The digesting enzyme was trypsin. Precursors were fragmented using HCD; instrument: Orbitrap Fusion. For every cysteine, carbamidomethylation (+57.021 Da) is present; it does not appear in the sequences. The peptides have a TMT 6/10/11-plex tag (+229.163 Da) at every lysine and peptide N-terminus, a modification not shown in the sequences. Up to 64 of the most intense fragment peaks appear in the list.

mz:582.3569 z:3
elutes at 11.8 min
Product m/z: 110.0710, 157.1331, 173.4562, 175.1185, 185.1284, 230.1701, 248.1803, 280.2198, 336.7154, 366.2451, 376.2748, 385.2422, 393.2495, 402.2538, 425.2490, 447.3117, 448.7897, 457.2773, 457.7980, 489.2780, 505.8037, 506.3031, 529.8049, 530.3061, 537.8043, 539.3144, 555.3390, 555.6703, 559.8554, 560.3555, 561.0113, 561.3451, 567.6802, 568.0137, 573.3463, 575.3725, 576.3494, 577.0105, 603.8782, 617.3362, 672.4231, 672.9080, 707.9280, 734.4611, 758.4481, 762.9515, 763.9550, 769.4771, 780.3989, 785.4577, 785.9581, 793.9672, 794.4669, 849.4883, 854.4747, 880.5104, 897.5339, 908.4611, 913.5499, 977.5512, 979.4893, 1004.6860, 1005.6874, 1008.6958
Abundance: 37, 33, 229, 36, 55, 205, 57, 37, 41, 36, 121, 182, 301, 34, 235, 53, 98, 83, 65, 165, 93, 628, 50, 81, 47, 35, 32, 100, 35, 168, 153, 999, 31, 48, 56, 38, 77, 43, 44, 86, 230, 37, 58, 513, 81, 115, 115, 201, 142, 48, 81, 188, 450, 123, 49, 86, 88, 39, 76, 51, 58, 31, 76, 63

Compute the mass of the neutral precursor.
From (m/z − 1.00728) × 3 we get 1744.049 Da.

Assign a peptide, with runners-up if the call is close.
TAHKN(+0.98)GSTLK
Assignment confidence: 0.99

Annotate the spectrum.
110.0710 [imm. H], 230.1701 [cleaved tag], 376.2748 [y1], 402.2538 [b2], 425.2490 [y6^2], 448.7897 [b4^2], 506.3031 [b5^2], 539.3144 [b3], 576.3494 [p-18^3], 603.8782 [y7^2], 707.9280 [y9^2], 734.4611 [y5], 849.4883 [y6]

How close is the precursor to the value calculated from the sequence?
With a calculated m/z of 582.3557, the error comes to +2.1 ppm.

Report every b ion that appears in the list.
b2, b3, b4 and b5.